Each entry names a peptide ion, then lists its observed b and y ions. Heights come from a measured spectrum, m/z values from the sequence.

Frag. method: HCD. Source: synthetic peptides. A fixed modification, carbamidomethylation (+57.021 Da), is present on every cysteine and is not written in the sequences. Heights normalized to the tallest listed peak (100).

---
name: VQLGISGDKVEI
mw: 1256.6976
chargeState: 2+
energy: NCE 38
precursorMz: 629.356
m_z: [132.102, 228.134, 341.218, 398.240, 459.251, 488.308, 511.324, 603.335, 660.356, 747.388, 860.472, 917.494, 997.568, 1030.578, 1126.610]
i: [8, 100, 7, 7, 8, 8, 1, 3, 5, 13, 2, 10, 1, 8, 1]
ann: ["y1", "b2", "b3", "b4", "y9++", "y4", "b5", "y5", "y6", "y7", "y8", "y9", "b10", "y10", "b11"]

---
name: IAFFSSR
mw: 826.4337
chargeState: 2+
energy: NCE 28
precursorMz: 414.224
m_z: [175.119, 185.128, 248.629, 262.151, 322.164, 332.197, 349.183, 357.682, 496.251, 643.320, 714.357]
i: [4, 30, 1, 2, 6, 3, 23, 1, 39, 100, 59]
ann: ["y1", "b2", "y4++", "y2", "y5++", "b3", "y3", "y6++", "y4", "y5", "y6"]

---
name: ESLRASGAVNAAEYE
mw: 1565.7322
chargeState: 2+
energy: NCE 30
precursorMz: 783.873
m_z: [148.060, 311.124, 386.701, 436.235, 440.166, 486.267, 493.257, 511.203, 528.775, 557.304, 564.294, 628.815, 644.336, 701.358, 772.395, 871.463, 985.506, 1056.543, 1127.580, 1256.623]
i: [28, 100, 2, 4, 5, 4, 49, 5, 88, 5, 15, 6, 5, 5, 17, 43, 24, 28, 42, 96]
ann: ["y1", "y2", "b8++", "b9++", "y3", "b4", "b10++", "y4", "b11++", "b5", "b12++", "b13++", "b6", "b7", "b8", "b9", "b10", "b11", "b12", "b13"]

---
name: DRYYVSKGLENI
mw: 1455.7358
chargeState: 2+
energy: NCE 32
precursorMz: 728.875
m_z: [132.102, 246.145, 272.135, 375.187, 435.199, 456.732, 485.243, 488.271, 541.785, 545.293, 598.262, 606.306, 663.328, 671.362, 673.388, 697.330, 760.420, 784.362, 859.488, 912.457, 969.479, 1022.552, 1082.563, 1211.605]
i: [12, 28, 16, 11, 8, 2, 20, 2, 18, 4, 28, 52, 51, 47, 12, 100, 18, 44, 4, 58, 17, 4, 25, 20]
ann: ["y1", "y2", "b2", "y3", "b3", "b7++", "b8++", "y4", "b9++", "y5", "b4", "b10++", "b11++", "y11++", "y6", "b5", "y7", "b6", "y8", "b7", "b8", "y9", "b9", "b10"]

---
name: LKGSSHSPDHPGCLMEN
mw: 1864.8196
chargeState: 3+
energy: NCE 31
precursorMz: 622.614
m_z: [133.061, 242.186, 262.103, 506.228, 523.754, 585.239, 600.791, 610.331, 680.807, 697.363, 737.349, 802.869, 820.333, 867.390, 909.442, 1046.501]
i: [96, 13, 16, 6, 9, 9, 14, 12, 60, 17, 100, 52, 6, 45, 11, 34]
ann: ["y1", "b2", "y2", "y4", "b10++", "y10++", "b12++", "b6", "b13++", "b7", "b14++", "b15++", "y7", "b16++", "b9", "b10"]

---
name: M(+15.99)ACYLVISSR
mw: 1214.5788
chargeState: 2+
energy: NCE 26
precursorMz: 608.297
m_z: [219.080, 262.151, 349.183, 379.110, 462.267, 499.260, 542.174, 561.336, 655.258, 674.420, 754.326, 837.483, 867.410, 997.514, 1068.551]
i: [49, 8, 59, 48, 73, 18, 22, 75, 22, 64, 17, 90, 9, 100, 20]
ann: ["b2", "y2", "y3", "b3", "y4", "y8++", "b4", "y5", "b5", "y6", "b6", "y7", "b7", "y8", "y9"]

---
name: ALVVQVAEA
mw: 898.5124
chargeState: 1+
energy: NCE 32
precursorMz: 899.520
m_z: [185.128, 219.098, 284.197, 290.135, 383.265, 389.203, 511.324, 517.262, 610.392, 616.330, 681.429, 810.472]
i: [40, 3, 100, 3, 38, 3, 32, 4, 13, 1, 3, 1]
ann: ["b2", "y2", "b3", "y3", "b4", "y4", "b5", "y5", "b6", "y6", "b7", "b8"]

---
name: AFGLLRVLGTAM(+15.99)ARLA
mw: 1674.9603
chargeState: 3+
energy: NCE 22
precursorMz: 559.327
m_z: [203.139, 219.113, 276.134, 375.202, 379.240, 389.218, 403.713, 435.782, 502.302, 587.840, 644.382, 648.350, 700.924, 729.435, 737.422, 757.472, 802.969, 806.419, 870.556]
i: [7, 19, 6, 2, 2, 4, 3, 6, 2, 5, 22, 2, 6, 100, 2, 3, 3, 8, 2]
ann: ["y2", "b2", "b3", "y7++", "b7++", "b4", "y8++", "b8++", "b5", "y11++", "y12++", "y6", "y13++", "y14++", "b14++", "b7", "y15++", "y8", "b8"]

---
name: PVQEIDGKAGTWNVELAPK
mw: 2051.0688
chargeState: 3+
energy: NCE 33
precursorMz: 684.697
m_z: [147.113, 197.128, 244.166, 315.203, 325.187, 428.287, 454.230, 498.261, 557.329, 567.314, 656.398, 657.364, 682.341, 685.875, 698.846, 739.362, 743.388, 770.441, 799.930, 812.902, 864.452, 928.481, 938.494, 956.520, 978.015, 995.516, 1057.568, 1114.589, 1185.626, 1370.743, 1485.770]
i: [18, 41, 100, 27, 28, 12, 21, 2, 11, 7, 8, 4, 8, 25, 6, 5, 16, 14, 15, 7, 16, 16, 4, 13, 7, 3, 5, 18, 15, 5, 4]
ann: ["y1", "b2", "y2", "y3", "b3", "y4", "b4", "b10++", "y5", "b5", "y6", "y12++", "b6", "y13++", "b13++", "b7", "y14++", "y7", "y15++", "b15++", "y16++", "y17++", "b9", "y8", "y18++", "b10", "y9", "y10", "y11", "y13", "y14"]

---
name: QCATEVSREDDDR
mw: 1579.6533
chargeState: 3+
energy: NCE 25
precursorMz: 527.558
m_z: [175.119, 289.096, 290.146, 403.175, 405.173, 446.691, 496.226, 520.200, 560.747, 611.271, 646.265, 646.789, 649.242, 726.805]
i: [7, 8, 30, 3, 3, 28, 45, 3, 48, 76, 4, 100, 2, 16]
ann: ["y1", "b2", "y2", "y6++", "y3", "y7++", "y8++", "y4", "y9++", "y10++", "b11++", "y11++", "y5", "y12++"]

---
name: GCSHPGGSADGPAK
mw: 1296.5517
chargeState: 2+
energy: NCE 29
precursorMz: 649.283
m_z: [147.113, 218.059, 315.203, 372.224, 428.712, 442.150, 487.251, 497.241, 539.203, 540.757, 576.230, 702.342, 759.363, 811.315, 856.416, 926.342, 983.364, 993.475, 1080.507, 1151.453]
i: [14, 2, 7, 40, 3, 37, 6, 9, 2, 8, 2, 2, 9, 4, 100, 21, 11, 3, 3, 8]
ann: ["y1", "b2", "y3", "y4", "y10++", "b4", "y5", "y11++", "b5", "y12++", "b13++", "y8", "y9", "b9", "y10", "b10", "b11", "y11", "y12", "b13"]

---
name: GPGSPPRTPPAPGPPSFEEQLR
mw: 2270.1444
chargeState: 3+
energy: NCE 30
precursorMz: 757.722
m_z: [155.081, 175.119, 212.103, 288.203, 299.135, 375.698, 396.188, 411.211, 416.262, 424.225, 454.727, 472.751, 503.254, 508.270, 545.304, 551.780, 556.796, 580.291, 585.307, 628.817, 633.833, 649.342, 674.347, 682.359, 725.875, 750.389, 761.388, 799.410, 821.415, 847.442, 889.963, 908.447, 928.452, 938.489, 944.495, 987.016, 1005.500, 1015.532, 1030.532, 1059.042, 1102.553, 1112.585, 1159.574, 1169.606, 1256.627, 1327.664, 1424.717, 1521.770]
i: [15, 4, 3, 1, 15, 1, 1, 1, 2, 5, 1, 3, 8, 9, 3, 100, 4, 4, 8, 50, 4, 1, 4, 1, 1, 4, 4, 1, 4, 1, 1, 5, 1, 5, 1, 32, 29, 43, 2, 6, 9, 1, 11, 14, 8, 1, 1, 1]
ann: ["b2", "y1", "b3", "y2", "b4", "b8++", "b5", "y6++", "y3", "b9++", "y7++", "b10++", "y8++", "b11++", "y4", "y9++", "b12++", "y10++", "b13++", "y11++", "b14++", "b7", "y5", "b15++", "b16++", "b8", "y14++", "b17++", "y6", "b9", "y16++", "y7", "b19++", "y17++", "b10", "y18++", "y8", "b11", "y19++", "y20++", "y9", "b12", "y10", "b13", "y11", "y12", "y13", "y14"]

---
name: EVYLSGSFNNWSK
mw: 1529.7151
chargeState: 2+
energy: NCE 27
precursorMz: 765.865
m_z: [147.113, 229.118, 234.145, 392.182, 420.224, 441.709, 470.220, 505.266, 513.736, 534.267, 570.278, 592.298, 648.310, 649.319, 651.809, 701.344, 736.351, 795.378, 882.410, 883.420, 939.432, 1026.464, 1111.505, 1139.548, 1297.585, 1302.611]
i: [3, 43, 12, 41, 7, 1, 1, 7, 2, 6, 3, 3, 8, 3, 7, 1, 1, 10, 12, 5, 49, 100, 1, 30, 1, 20]
ann: ["y1", "b2", "y2", "b3", "y3", "y7++", "y8++", "b4", "y9++", "y4", "y10++", "b5", "y5", "b6", "y11++", "y12++", "b7", "y6", "y7", "b8", "y8", "y9", "b10", "y10", "b11", "y11"]